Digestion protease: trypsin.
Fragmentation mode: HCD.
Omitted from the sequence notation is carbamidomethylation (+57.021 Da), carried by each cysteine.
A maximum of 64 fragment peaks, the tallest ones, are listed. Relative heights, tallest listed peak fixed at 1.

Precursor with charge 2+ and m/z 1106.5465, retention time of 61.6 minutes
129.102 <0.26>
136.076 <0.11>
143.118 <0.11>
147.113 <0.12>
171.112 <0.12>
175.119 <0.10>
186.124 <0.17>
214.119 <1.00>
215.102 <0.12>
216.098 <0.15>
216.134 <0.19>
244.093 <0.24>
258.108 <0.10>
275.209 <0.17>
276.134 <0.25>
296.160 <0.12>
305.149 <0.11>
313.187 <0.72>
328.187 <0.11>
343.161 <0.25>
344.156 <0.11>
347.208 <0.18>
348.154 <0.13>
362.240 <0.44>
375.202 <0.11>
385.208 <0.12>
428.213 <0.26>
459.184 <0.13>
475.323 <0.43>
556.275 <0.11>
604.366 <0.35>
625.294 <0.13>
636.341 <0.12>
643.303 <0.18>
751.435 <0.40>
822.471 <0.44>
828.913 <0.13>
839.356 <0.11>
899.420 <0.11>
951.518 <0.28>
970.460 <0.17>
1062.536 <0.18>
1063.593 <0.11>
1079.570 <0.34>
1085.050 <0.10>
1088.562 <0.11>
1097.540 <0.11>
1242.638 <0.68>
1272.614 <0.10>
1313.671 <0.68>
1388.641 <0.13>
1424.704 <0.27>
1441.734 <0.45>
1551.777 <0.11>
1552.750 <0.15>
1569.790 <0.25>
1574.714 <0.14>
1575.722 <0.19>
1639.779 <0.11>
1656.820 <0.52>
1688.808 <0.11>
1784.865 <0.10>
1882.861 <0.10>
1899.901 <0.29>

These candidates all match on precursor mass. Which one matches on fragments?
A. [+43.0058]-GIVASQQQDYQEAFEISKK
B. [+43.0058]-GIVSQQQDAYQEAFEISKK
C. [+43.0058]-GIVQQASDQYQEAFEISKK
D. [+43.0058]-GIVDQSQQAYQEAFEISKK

D, i.e. [+43.0058]-GIVDQSQQAYQEAFEISKK.

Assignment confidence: confident, 99%
Peaks accounted for: 129.10 [y1-H2O], 136.08 [Imm-Y], 147.11 [y1], 186.12 [a2], 214.12 [b2], 215.10 [internal-VD], 216.10 [internal-QS], 216.13 [internal-SK], 244.09 [internal-DQ], 258.11 [internal-QE], 275.21 [y2], 313.19 [b3], 328.19 [internal-IVD], 343.16 [internal-VDQ], 344.16 [internal-QSQ], 348.15 [internal-EAF], 362.24 [y3], 428.21 [b4], 459.18 [internal-DQSQ], 475.32 [y4], 556.28 [b5], 604.37 [y5], 625.29 [b6-H2O], 643.30 [b6], 751.44 [y6], 822.47 [y7], 828.91 [y14++], 899.42 [b8], 951.52 [y8], 970.46 [b9], 1062.54 [y9-NH3], 1079.57 [y9], 1097.54 [p-H2O++], 1242.64 [y10], 1313.67 [y11], 1424.70 [y12-NH3], 1441.73 [y12], 1551.78 [y13-H2O], 1552.75 [y13-NH3], 1569.79 [y13], 1656.82 [y14], 1784.87 [y15], 1899.90 [y16]